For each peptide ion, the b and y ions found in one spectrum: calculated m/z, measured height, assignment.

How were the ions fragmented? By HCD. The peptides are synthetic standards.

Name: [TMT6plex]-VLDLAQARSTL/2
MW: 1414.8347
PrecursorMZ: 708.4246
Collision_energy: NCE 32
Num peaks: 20
132.10 1 y(1)
233.15 6 y(2)
320.18 2 y(3)
329.24 55 b(1)
442.32 18 b(2)
476.28 3 y(4)
547.32 6 y(5)
548.84 32 b(8)++
557.35 100 b(3)
592.35 8 b(9)++
642.88 22 b(10)++
670.43 23 b(4)
675.38 6 y(6)
741.47 25 b(5)
746.42 17 y(7)
859.50 84 y(8)
869.53 17 b(6)
940.57 9 b(7)
974.53 21 y(9)
1087.61 45 y(10)

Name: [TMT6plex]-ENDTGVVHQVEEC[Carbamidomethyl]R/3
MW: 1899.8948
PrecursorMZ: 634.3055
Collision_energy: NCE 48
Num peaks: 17
175.12 29 y(1)
335.15 43 y(2)
359.21 25 b(1)
464.19 17 y(3)
473.26 21 b(2)
588.28 75 b(3)
593.23 13 y(4)
605.31 2 b(9)++
689.33 31 b(4)
692.30 22 y(5)
719.36 3 b(11)++
746.35 100 b(5)
820.36 18 y(6)
845.42 35 b(6)
944.49 9 b(7)
957.42 11 y(7)
1056.49 3 y(8)

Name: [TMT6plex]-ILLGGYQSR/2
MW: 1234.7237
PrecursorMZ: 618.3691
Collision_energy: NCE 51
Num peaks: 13
175.12 59 y(1)
262.15 15 y(2)
343.25 100 b(1)
390.21 7 y(3)
456.34 85 b(2)
553.27 2 y(4)
569.42 22 b(3)
610.29 3 y(5)
626.44 36 b(4)
667.32 8 y(6)
683.47 27 b(5)
780.40 6 y(7)
893.48 6 y(8)

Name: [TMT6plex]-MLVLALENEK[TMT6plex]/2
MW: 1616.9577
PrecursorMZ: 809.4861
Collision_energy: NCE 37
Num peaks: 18
361.21 78 b(1)
376.28 41 y(1)
474.29 100 b(2)
505.32 18 y(2)
573.36 95 b(3)
619.36 39 y(3)
686.45 63 b(4)
748.40 32 y(4)
757.48 63 b(5)
861.49 36 y(5)
870.57 23 b(6)
932.53 49 y(6)
999.61 20 b(7)
1045.61 50 y(7)
1113.65 7 b(8)
1144.68 27 y(8)
1242.70 7 b(9)
1257.76 20 y(9)

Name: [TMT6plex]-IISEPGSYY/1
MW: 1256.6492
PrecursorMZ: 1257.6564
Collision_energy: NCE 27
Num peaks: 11
343.25 14 b(1)
456.34 24 b(2)
543.37 14 b(3)
586.25 20 y(5)
672.41 100 b(4)
715.29 1 y(6)
769.47 5 b(5)
826.49 6 b(6)
913.52 16 b(7)
915.41 2 y(8)
1076.58 21 b(8)

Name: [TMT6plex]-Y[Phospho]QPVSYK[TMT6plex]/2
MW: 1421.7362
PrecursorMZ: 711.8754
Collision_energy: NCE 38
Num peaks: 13
376.28 68 y(1)
411.75 1 y(5)++
473.20 87 b(1)
539.34 37 y(2)
601.26 100 b(2)
626.37 94 y(3)
698.31 12 b(3)
725.44 12 y(4)
797.38 39 b(4)
822.49 94 y(5)
884.41 9 b(5)
950.55 11 y(6)
1047.47 5 b(6)

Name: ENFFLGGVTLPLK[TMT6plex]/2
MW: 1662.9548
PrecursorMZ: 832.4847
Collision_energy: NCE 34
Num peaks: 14
244.09 20 b(2)
376.28 30 y(1)
391.16 22 b(3)
489.36 3 y(2)
538.23 5 b(4)
586.41 100 y(3)
651.31 3 b(5)
699.50 14 y(4)
765.36 2 b(7)
800.54 33 y(5)
899.61 5 y(6)
956.63 9 y(7)
1013.66 24 y(8)
1126.74 8 y(9)

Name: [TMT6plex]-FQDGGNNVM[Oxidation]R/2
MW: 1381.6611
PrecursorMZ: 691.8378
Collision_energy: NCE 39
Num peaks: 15
175.12 65 y(1)
322.15 2 y(2)
377.24 48 b(1)
421.22 1 y(3)
505.30 26 b(2)
620.32 100 b(3)
677.35 9 b(4)
734.37 9 b(5)
763.35 9 y(7)
848.41 15 b(6)
878.38 2 y(8)
962.45 26 b(7)
1006.44 1 y(9)
1061.52 11 b(8)
1208.56 1 b(9)

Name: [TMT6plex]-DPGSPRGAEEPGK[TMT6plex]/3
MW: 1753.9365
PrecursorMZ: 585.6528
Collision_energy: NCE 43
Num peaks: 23
265.68 10 y(3)++
345.20 100 b(1)
376.28 12 y(1)
420.23 6 b(6)++
433.30 17 y(2)
442.25 2 b(2)
448.74 1 b(7)++
484.26 2 b(8)++
499.27 7 b(3)
530.35 58 y(3)
548.78 10 b(9)++
585.33 13 y(9)++
586.30 45 b(4)
613.30 12 b(10)++
628.84 2 y(10)++
657.35 5 y(11)++
659.39 7 y(4)
690.34 2 b(12)++
705.88 92 y(12)++
788.44 3 y(5)
859.47 2 y(6)
916.49 5 y(7)
1225.60 1 b(10)

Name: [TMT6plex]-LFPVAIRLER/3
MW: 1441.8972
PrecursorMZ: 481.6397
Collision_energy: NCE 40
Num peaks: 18
175.12 59 y(1)
287.18 2 y(4)++
304.16 4 y(2)
343.25 26 b(1)
343.72 4 y(5)++
417.25 13 y(3)
428.77 1 y(7)++
477.30 34 y(8)++
490.32 100 b(2)
513.84 10 b(7)++
550.83 29 y(9)++
570.38 2 b(8)++
587.38 2 b(3)
634.90 23 b(9)++
686.44 14 b(4)
757.48 11 b(5)
870.57 1 b(6)
953.59 5 y(8)

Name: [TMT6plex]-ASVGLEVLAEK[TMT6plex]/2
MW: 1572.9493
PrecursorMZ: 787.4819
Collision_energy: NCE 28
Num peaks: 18
301.21 69 b(1)
376.28 88 y(1)
388.24 35 b(2)
487.31 91 b(3)
505.32 57 y(2)
544.33 26 b(4)
576.36 66 y(3)
657.41 45 b(5)
689.44 70 y(4)
885.52 63 b(7)
917.55 52 y(6)
998.61 80 b(8)
1030.63 16 y(7)
1069.65 28 b(9)
1087.66 100 y(8)
1186.72 20 y(9)
1198.69 39 b(10)
1273.76 62 y(10)

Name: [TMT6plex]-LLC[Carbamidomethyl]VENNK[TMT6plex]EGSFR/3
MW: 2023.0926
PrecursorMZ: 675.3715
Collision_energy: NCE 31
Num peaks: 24
175.12 80 y(1)
322.19 10 y(2)
343.25 73 b(1)
409.22 5 y(3)
456.34 40 b(2)
466.24 85 y(4)
476.77 12 y(6)++
533.80 15 y(7)++
590.82 100 y(8)++
595.28 12 y(5)
616.37 38 b(3)
655.34 15 y(9)++
704.87 12 y(10)++
715.44 52 b(4)
779.94 77 b(9)++
784.89 35 y(11)++
808.45 15 b(10)++
841.43 73 y(12)++
844.48 38 b(5)
851.96 27 b(11)++
925.50 52 b(12)++
952.54 2 y(6)
958.52 5 b(6)
1180.63 2 y(8)